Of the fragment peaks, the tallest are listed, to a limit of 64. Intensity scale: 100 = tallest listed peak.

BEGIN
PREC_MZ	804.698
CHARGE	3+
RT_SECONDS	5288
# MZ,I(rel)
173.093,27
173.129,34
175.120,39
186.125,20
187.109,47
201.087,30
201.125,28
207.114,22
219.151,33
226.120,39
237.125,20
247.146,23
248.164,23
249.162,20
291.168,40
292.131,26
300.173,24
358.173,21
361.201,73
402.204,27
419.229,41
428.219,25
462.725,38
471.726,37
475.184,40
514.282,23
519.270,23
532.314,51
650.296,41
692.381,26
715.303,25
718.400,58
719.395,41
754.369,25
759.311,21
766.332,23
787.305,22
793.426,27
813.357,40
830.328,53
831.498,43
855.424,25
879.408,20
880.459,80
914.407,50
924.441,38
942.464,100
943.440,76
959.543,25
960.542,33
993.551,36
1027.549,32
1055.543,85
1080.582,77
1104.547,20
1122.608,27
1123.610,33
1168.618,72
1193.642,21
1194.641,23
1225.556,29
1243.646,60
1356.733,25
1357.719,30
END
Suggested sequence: SVGNPFDDVQQGPQIDEEM(+15.99)YK, probability 0.90
PTMs: oxidation on M19
Theoretical neutral mass: 2411.0587 Da
Explained intensity: 10%
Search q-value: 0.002
Species: Bombyx mori
Neutral mass: 2411.072 Da
Order taken from the database: S1-V2, G3-N4, P5-Q11, G12-I15, E17-K21
Fragment ions:
mz,ion
187.109,b2
226.120,b3-H2O
358.173,b4
715.303,y5
766.332,y6-CH4SO
830.328,y6
1225.556,y10

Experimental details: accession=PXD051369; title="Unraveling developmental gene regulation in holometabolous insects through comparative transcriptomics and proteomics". The sample material stems from Bombyx mori. Conditions of this sample: material: whole animal; time: egg, freshly laid (white); stage: egg. The enzyme used for digestion was trypsin. Spectra were acquired by HCD fragmentation; the instrument was Orbitrap Exploris 480.